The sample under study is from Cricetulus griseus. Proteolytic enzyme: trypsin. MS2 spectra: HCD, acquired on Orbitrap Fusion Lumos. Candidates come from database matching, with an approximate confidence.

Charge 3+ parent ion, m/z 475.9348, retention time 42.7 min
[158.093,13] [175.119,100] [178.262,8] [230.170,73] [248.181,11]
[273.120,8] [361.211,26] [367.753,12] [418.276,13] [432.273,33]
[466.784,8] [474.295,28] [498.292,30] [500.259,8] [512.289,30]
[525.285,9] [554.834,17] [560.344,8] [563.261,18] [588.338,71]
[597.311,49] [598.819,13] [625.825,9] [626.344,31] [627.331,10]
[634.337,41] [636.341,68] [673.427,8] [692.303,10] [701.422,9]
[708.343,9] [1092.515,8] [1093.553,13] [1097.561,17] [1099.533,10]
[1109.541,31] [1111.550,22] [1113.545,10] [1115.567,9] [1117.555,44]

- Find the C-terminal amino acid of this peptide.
  It is arginine (R).

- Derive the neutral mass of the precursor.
  Neutral mass = 3 × (m/z − 1.00728) = 1424.783 Da.

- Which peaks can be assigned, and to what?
  y1-NH3	158.093
y1	175.119
intact tag	230.170
y2-NH3	273.120
b2++	367.753
b3++	432.273
b4++	512.289
y6++	525.285
y4	563.261
b6++	626.344
y5	692.303

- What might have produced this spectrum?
  [TMT6plex]-FK[TMT6plex]EC[Carbamidomethyl]LDR
Reliability: 0.99